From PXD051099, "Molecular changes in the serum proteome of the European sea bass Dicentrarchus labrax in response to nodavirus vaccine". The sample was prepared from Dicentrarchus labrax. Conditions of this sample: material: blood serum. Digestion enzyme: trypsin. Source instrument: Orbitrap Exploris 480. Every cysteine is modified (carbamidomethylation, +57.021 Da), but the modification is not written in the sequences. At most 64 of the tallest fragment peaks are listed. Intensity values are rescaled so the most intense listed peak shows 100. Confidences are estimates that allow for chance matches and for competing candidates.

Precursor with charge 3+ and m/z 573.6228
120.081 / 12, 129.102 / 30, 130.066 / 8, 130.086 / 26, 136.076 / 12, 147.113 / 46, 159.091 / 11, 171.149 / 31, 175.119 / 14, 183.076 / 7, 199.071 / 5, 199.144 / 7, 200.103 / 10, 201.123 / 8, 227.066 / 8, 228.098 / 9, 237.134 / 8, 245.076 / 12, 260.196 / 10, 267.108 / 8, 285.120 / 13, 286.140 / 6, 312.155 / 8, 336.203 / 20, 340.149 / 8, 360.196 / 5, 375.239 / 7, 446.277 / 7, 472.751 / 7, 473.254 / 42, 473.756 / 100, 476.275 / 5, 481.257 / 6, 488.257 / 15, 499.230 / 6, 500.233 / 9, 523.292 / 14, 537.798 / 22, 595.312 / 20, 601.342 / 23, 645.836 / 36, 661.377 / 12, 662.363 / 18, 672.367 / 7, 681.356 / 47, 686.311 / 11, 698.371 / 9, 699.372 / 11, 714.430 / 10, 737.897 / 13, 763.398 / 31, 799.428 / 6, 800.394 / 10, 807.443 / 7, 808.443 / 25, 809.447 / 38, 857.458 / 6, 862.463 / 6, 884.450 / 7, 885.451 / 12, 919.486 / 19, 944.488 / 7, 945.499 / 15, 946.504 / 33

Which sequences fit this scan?
#1 EDIATDISLDRDLSR - 0.99

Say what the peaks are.
y(1): 175.12
b(2)-H2O: 227.07
b(2): 245.08
b(3)-H2O: 340.15
y(3): 375.24
y(8)²⁺: 481.26
y(9)²⁺: 537.80
y(10)²⁺: 595.31
y(11)²⁺: 645.84
y(12)²⁺: 681.36
y(13)²⁺: 737.90
y(8)-NH3: 944.49

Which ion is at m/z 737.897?
You are looking at y(13)²⁺ at m/z 737.897, which corresponds to the last 13 residues (IATDISLDRDLSR), charge 2+.

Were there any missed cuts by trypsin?
The chain stayed uncut after R11, which makes 1.

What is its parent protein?
Vitellogenin domain-containing protein (apobb.1, A0A8C4GX89), residues 182 to 196.

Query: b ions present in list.
b2.